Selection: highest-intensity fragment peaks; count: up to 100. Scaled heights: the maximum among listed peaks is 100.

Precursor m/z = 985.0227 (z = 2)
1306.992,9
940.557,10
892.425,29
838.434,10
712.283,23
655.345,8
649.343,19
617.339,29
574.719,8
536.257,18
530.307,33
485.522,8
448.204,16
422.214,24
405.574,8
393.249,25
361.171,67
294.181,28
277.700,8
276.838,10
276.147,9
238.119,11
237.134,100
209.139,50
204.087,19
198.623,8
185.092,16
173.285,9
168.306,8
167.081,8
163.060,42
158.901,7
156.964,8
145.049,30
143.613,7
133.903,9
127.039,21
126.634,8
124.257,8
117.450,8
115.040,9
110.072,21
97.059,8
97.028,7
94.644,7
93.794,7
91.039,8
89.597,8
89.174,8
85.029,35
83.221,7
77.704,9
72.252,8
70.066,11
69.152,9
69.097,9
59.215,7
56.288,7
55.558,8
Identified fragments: {"b2": 237.134, "a2": 209.139, "y4": 530.307, "b8": 892.425, "y5": 617.339, "y2": 294.181, "y3": 393.249, "b4": 422.214, "Imm-H": 110.072, "b6": 649.343, "b5": 536.257, "Imm-P": 70.066, "y8": 940.557, "b15(2+)": 838.434, "b3-H2O": 276.147}
Candidates, best first:
  HVGQNLQDHPILSHVFK - 0.99
Mods: none | Elemental formula: C89H137N27O24 | Error: -1.1 ppm | Share of listed intensity explained: 43% | Cleavages seen: 10 of 16 | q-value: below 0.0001 | Source protein: Glucose-methanol-choline oxidoreductase (CNAG_05258, J9VS38) | Location: 306-322 | Stretches of unproven order: H1-V2, G3-Q4, Q7-D8, P10-L12, F16-K17

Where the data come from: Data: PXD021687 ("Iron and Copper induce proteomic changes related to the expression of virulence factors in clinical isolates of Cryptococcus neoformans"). Sample origin: Cryptococcus neoformans VNI. Digested with trypsin. Spectra were acquired on Q Exactive HF.